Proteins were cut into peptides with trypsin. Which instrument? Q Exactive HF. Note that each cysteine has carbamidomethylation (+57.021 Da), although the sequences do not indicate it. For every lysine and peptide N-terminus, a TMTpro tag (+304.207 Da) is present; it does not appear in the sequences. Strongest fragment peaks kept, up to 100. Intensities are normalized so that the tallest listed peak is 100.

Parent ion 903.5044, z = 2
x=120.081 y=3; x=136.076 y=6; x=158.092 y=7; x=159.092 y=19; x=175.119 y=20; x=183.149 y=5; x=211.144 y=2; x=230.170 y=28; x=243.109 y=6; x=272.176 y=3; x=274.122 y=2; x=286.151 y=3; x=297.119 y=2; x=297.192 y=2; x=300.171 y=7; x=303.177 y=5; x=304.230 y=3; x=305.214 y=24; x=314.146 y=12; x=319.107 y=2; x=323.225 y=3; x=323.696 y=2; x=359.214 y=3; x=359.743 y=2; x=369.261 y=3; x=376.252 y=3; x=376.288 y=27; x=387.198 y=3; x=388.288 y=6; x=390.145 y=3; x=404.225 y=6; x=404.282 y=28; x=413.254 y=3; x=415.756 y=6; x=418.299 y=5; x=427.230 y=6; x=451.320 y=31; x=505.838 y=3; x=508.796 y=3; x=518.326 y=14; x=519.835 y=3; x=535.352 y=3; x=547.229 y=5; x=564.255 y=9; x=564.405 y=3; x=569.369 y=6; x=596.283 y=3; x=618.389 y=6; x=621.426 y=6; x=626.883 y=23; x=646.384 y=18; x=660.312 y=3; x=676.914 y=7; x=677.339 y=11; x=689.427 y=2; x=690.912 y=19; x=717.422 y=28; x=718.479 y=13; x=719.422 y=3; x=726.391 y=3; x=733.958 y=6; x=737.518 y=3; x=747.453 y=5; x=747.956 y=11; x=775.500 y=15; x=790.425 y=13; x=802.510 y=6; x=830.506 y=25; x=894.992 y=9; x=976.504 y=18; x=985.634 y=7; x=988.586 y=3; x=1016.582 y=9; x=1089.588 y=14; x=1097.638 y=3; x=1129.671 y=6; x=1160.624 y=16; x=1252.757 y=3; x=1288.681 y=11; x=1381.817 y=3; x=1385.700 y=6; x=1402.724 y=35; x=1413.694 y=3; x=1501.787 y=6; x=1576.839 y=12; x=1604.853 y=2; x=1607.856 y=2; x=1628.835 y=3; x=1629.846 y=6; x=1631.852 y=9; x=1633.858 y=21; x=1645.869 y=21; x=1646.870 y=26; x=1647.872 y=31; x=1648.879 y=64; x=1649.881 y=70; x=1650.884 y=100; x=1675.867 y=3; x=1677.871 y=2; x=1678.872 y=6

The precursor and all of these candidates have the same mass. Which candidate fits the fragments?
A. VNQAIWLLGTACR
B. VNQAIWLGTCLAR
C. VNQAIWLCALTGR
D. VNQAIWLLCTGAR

D fits best. Matches among the b and y ions: 16 for A, 15 for B, 15 for C and 18 for D.

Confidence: very strong
Peak assignments:
175.12	y1
303.18	y3
404.23	y4
564.26	y5
677.34	y6
790.43	y7
976.50	y8
1089.59	y9
1160.62	y10
1288.68	y11
1402.72	y12
404.28	b1
518.33	b2
646.38	b3
717.42	b4
830.51	b5
1016.58	b6
1129.67	b7
158.09	y1-17
286.15	y3-17
387.20	y4-17
547.23	y5-17
660.31	y6-17
1385.70	y12-17
376.29	a1
618.39	a3
689.43	a4
802.51	a5
988.59	a6
894.99	parent-17(2+)
314.15	internal NQA
319.11	internal CTG
390.15	internal CTGA
413.25	internal IWL
427.23	internal NQAI
159.09	imm. W
305.21	whole tag